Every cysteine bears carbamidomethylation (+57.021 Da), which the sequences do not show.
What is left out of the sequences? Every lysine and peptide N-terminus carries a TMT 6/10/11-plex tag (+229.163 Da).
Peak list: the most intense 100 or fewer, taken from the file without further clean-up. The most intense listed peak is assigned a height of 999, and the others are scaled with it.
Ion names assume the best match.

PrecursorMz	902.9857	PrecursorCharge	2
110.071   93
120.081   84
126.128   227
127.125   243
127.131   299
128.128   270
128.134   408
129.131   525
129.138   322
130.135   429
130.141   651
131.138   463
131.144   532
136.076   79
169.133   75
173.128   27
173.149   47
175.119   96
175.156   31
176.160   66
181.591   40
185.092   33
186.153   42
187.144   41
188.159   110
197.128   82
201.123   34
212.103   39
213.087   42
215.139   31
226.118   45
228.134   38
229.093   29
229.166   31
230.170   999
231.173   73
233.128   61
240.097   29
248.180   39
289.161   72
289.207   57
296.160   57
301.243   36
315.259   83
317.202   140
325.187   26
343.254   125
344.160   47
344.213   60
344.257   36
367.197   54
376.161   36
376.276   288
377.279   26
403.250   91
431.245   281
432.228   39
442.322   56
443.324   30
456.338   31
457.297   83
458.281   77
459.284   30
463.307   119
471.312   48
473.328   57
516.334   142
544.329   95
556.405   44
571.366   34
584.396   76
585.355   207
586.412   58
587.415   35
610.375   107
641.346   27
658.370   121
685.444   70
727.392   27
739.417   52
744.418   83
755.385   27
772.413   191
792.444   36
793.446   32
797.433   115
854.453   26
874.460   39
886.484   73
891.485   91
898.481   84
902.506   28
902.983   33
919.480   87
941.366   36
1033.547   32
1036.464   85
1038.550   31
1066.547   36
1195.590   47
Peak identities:
120.08  F immonium
126.13  tag reporter
127.13  tag reporter
127.13  tag reporter
128.13  tag reporter
128.13  tag reporter
129.13  tag reporter
129.14  tag reporter
130.14  tag reporter
130.14  tag reporter
131.14  tag reporter
131.14  tag reporter
230.17  tag ion
231.17  tag ion isotope
289.21  a(1)
317.20  b(1)
376.16  int. NNF
376.28  y(1)
377.28  y(1) isotope
403.25  a(2)
431.25  b(2)
463.31  y(2)
516.33  a(3)
544.33  b(3)
610.38  y(3)
641.35  b(4)-NH3
658.37  b(4)
739.42  y(4)
744.42  a(5)
755.39  b(5)-NH3
772.41  b(5)
886.48  y(5)
891.49  a(6)
902.98  parent^2
919.48  b(6)
1033.55  y(6)
1038.55  a(7)
1066.55  b(7)
1195.59  b(8)
Rank 1: SNINNFFEFSK (confidence 99%)
Bond coverage: 10 of 10
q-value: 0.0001
Precursor neutral mass: 1803.957 Da
Residues the ladder does not order: none

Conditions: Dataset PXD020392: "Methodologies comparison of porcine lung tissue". Sample from Sus scrofa domesticus. Conditions of this sample: material: lung tissue; tmt mix: control and hydrogen sulfide inhalation lung samples; fraction: fraction 4. Proteins were cut into peptides with trypsin. Setup: Orbitrap Fusion Lumos, HCD.